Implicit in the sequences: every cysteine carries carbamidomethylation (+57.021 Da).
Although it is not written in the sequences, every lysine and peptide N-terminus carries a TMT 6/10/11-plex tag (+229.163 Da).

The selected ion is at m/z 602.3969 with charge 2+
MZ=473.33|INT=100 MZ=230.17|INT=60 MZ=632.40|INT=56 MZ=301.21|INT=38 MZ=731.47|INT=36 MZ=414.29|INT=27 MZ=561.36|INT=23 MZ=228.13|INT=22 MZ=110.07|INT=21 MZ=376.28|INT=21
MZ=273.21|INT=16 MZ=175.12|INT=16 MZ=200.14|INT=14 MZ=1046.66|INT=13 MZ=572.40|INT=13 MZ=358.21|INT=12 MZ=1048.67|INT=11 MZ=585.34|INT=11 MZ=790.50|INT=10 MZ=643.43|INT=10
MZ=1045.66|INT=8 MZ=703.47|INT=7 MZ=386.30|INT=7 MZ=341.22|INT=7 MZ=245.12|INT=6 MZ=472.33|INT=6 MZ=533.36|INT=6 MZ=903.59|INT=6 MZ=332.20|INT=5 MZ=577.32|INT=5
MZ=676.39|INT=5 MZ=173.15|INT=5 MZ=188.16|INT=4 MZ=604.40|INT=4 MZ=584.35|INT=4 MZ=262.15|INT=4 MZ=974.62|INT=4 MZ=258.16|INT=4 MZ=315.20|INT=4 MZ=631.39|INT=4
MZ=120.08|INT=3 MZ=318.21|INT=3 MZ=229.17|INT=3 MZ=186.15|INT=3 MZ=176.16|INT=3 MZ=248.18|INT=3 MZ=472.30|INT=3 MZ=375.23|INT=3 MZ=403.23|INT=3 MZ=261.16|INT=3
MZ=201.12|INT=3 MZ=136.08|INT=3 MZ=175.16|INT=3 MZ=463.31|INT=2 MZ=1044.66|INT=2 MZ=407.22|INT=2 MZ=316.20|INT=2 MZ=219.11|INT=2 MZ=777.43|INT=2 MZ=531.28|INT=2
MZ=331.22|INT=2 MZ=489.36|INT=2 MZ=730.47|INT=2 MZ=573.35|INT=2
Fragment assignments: 120.08 imm(F) | 219.11 FA internal | 230.17 intact tag | 261.16 LF internal | 273.21 a1+ | 301.21 b1+ | 332.20 LFA internal | 376.28 y1+ | 386.30 a2+ | 414.29 b2+ | 473.33 y2+ | 533.36 a3+ | 561.36 b3+ | 572.40 y3+ | 604.40 a4+ | 632.40 b4+ | 643.43 y4+ | 703.47 a5+ | 731.47 b5+ | 790.50 y5+ | 903.59 y6+
First choice: ALFAVPK
Chance of being right: 0.99
Explained intensity: 65%
Cleavages seen: 6 of 6
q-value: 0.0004
Source protein: Cleavage and polyadenylation specificity factor subunit 5 (Nudt21, Q4KM65)
Neutral mass: 1202.779 Da

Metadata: The sample under study is from Rattus norvegicus. Protease for the digest: trypsin. Spectrometer: LTQ Orbitrap Elite.